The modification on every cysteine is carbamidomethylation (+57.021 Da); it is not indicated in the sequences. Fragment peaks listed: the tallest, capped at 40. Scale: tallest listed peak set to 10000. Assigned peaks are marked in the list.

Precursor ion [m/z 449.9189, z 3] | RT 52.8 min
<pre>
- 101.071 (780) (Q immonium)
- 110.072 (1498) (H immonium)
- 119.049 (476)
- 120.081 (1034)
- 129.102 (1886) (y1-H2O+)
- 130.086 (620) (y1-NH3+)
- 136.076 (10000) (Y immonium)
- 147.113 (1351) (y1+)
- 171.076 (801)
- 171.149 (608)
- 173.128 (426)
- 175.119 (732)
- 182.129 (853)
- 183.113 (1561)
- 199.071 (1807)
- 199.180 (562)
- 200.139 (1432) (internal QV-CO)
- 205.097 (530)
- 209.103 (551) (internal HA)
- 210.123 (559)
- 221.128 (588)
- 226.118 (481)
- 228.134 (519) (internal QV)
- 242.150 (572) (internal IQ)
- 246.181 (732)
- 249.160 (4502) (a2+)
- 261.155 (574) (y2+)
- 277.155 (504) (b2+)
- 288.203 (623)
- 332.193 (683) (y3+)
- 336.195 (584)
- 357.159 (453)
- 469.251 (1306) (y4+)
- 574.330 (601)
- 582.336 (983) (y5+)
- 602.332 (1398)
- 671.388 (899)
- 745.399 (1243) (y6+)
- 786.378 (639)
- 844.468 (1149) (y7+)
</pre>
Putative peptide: YIQVVYLHANK (confidence 99%)
PTMs: none | Elemental formula: C64H98N16O16 | Intensity explained: 64% | Cleavages seen: 8 of 10 | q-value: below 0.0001 | Source protein: Decorin (dcn, A0A8C4P0V5) | Residues: 293-303 | Stretches of unproven order: Y1-I2, Q3-V4

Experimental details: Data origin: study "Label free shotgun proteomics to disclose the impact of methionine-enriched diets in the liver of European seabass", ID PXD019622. Material from Dicentrarchus labrax was analysed. Recorded for this sample: material: liver; time: 85 days of feeding. Protease for the digest: trypsin. MS used: Q Exactive.